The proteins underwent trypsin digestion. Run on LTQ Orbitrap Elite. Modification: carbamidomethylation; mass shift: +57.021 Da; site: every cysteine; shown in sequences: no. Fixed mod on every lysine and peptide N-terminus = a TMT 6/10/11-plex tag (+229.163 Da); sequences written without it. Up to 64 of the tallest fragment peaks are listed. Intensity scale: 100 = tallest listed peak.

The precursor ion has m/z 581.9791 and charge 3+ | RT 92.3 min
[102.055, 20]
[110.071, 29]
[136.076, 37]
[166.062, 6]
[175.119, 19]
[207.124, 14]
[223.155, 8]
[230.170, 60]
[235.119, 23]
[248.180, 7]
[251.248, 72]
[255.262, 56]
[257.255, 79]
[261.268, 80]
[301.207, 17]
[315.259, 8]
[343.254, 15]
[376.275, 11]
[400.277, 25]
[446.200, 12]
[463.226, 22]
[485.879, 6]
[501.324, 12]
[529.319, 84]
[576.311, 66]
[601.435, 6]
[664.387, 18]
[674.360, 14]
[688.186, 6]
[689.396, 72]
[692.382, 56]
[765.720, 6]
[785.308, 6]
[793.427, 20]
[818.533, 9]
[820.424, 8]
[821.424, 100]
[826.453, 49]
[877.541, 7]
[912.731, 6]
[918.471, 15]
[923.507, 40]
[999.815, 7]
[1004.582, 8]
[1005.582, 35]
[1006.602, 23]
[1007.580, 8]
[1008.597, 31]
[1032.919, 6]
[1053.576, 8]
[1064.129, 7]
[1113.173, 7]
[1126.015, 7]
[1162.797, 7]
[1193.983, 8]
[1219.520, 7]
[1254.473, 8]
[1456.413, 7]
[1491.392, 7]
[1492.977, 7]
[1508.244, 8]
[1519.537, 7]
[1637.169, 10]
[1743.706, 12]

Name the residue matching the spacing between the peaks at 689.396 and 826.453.
The residue mass of histidine (H) is 137.059, which matches the gap of 137.057.

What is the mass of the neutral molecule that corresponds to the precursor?
First m/z − 1.00728, then × 3: 1742.915 Da.

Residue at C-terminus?
R (arginine).

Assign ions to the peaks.
y1 +R (175.12), y4 +NSS (463.23), y5 +L (576.31), y6 +I (689.40), y7 +H (826.45), y8 +P (923.51), b1 +A (301.21), b2 +V (400.28), b3 +E (529.32), b4 +Y (692.38), b5 +E (821.42), b6 +P (918.47), y4-NH3 (446.20), a3 (501.32), a4 (664.39), a5 (793.43), int PH-CO (207.12), int PH (235.12), E immonium (102.06), H immonium (110.07), Y immonium (136.08), cleaved tag (230.17)

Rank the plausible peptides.
AVEYEPHILNSSR (secure, 99%)

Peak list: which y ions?
y1, y4, y5, y6, y7 and y8.